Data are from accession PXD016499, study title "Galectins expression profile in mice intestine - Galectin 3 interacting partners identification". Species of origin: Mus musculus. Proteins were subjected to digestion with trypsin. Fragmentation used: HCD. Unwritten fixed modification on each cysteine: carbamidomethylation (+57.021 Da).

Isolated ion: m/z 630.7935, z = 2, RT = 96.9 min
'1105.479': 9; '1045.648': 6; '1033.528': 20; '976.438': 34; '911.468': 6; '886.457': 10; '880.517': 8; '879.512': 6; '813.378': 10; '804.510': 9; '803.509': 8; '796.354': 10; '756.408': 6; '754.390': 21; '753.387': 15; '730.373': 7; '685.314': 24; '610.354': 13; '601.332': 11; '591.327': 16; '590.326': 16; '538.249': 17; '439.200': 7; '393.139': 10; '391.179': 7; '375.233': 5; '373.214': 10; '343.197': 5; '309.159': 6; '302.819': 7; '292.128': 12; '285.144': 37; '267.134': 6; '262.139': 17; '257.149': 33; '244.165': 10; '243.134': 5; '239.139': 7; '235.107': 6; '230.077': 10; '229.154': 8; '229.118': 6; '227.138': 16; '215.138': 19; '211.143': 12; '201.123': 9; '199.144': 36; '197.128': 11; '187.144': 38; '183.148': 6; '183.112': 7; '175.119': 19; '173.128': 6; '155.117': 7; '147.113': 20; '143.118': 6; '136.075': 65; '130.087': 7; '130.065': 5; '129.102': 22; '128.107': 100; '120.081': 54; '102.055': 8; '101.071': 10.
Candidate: [Acetyl]-IEYQFFEDK - 85% or none of these - 15%
PTMs: acetylation on the N-terminus; Molecular formula: C60H81N11O19; Precursor mass error: +1.1 ppm; Intensity explained: 51%; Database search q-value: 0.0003; Residues the ladder does not order: none
Peak identities:
147.113	y1
262.139	y2
391.179	y3
538.249	y4
685.314	y5
813.378	y6
976.438	y7
1105.479	y8
285.144	b2
129.102	y1-H2O
130.087	y1-NH3
796.354	y6-NH3
267.134	b2-H2O
128.107	a1
257.149	a2
292.128	int YQ
101.071	immonium Q
102.055	immonium E
120.081	immonium F
136.075	immonium Y